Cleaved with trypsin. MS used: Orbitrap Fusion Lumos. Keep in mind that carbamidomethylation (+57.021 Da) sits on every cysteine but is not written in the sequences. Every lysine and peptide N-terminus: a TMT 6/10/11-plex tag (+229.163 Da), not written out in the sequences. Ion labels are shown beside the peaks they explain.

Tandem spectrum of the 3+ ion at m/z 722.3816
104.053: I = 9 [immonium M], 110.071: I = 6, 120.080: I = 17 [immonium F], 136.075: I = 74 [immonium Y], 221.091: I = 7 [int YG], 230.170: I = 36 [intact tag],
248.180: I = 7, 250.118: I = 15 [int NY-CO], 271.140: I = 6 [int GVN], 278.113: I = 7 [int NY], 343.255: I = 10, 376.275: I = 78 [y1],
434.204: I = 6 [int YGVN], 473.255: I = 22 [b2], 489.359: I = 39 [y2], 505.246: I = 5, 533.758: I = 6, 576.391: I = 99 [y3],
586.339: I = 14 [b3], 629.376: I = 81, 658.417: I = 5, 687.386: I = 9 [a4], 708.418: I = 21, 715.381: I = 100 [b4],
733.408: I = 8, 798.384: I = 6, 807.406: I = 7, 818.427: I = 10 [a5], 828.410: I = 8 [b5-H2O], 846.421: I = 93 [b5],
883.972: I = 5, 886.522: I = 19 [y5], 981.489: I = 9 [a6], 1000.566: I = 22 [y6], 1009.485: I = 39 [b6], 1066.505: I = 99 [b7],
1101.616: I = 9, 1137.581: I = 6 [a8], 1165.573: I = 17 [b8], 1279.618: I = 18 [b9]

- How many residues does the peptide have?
  14 residues.

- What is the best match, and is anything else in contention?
  1) QDLEMYGVNYFSIK (prob. 99%)

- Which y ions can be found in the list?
  y1, y2, y3, y5 and y6.

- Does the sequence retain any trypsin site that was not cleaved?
  No, none.

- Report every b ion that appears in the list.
  b2, b3, b4, b5, b6, b7, b8 and b9.

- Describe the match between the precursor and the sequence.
  The theoretical value, m/z 722.3833, yields a relative error of -2.3 ppm.